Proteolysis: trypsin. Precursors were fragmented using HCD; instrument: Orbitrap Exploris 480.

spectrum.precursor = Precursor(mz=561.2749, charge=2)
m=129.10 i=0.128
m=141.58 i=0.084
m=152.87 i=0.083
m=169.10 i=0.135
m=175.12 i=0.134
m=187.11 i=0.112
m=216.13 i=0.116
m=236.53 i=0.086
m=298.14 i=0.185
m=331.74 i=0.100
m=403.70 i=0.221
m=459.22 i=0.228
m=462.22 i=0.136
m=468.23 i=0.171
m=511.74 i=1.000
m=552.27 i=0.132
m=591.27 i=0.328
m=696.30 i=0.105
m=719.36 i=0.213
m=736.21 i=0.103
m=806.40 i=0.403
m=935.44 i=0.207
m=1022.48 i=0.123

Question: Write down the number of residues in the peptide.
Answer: The peptide is 10 residues long.

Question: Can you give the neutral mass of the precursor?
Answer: 1120.535 Da, the result of (m/z minus 1.00728) times 2.

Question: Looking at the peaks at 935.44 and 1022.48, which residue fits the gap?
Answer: gap=87.04; residue=serine (S); residue mass=87.03

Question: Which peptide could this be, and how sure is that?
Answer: VSESKEESAR - secure, 99%

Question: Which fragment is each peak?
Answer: 169.10 (b2-H2O+), 175.12 (y1+), 187.11 (b2+), 216.13 (internal SK), 298.14 (b3-H2O+), 403.70 (y7++), 459.22 (y8-H2O++), 462.22 (y4+), 468.23 (y8++), 511.74 (y9++), 552.27 (p-H2O++), 591.27 (y5+), 719.36 (y6+), 806.40 (y7+), 935.44 (y8+), 1022.48 (y9+)